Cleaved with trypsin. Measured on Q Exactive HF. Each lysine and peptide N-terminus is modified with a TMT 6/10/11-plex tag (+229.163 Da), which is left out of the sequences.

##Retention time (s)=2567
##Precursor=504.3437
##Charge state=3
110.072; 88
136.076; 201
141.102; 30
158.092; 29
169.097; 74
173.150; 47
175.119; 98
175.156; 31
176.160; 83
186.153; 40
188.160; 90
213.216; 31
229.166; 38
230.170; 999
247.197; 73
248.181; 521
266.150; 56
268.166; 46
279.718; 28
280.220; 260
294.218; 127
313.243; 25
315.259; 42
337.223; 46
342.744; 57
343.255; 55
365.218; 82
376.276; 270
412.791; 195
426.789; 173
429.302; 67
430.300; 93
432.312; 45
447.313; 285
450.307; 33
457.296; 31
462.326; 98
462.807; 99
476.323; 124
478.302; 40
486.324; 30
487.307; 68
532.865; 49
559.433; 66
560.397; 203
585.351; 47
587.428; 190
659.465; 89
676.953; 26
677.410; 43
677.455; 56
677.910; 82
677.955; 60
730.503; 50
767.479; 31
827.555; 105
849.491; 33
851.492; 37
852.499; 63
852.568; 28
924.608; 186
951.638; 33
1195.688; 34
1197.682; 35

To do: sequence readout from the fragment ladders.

Taking the precursor at m/z 504.3437 with its charge of 3+, we get a neutral mass of 1510.009 Da.

In the y series, reading runs from the C-terminus and begins at water plus a proton (19.018):
y1 376.276: +357.258 = K(+229.16)
y2 447.313: +71.037 = A
y3 560.397: +113.084 = L/I
y4 659.465: +99.068 = V
y5 730.503: +71.038 = A
y6 827.555: +97.052 = P
y7 924.608: +97.053 = P
MH+ minus the last y ion: 586.41 = K(+229.16) with the terminal +229.16

b ladder, read from the N-terminal end, beginning with a proton (1.007):
b1 587.428: +586.421 = K(+229.16) with the terminal +229.16
b ion 852.568: +265.140 = a stretch that the mass alone does not identify
b ion 951.638: +99.070 = V
From: last b ion; to: whole peptide (MH+ - H2O); difference: 541.37 = a stretch that the mass alone does not identify

The match is the peptide KPPAVIAK. Its calculated mass is 1510.022 Da. The ladders do not distinguish L from I.

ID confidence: 0.99
Assigned peaks:
whole tag: 230.170
y_2: 447.313
y_1: 376.276
y_3: 560.397
b_1: 587.428
y_7: 924.608
b_4++: 426.789
b_1++: 294.218
b_5++: 476.323
y_6: 827.555
y_7++: 462.807
y_4: 659.465
PPAV internal: 365.218
y_2-H2O: 429.302
a_1: 559.433
b_2++: 342.744
PPA internal: 266.150
y_5: 730.503
b_6++: 532.865
PAV internal: 268.166
PPAVI internal: 478.302
b_5: 951.638
b_4: 852.568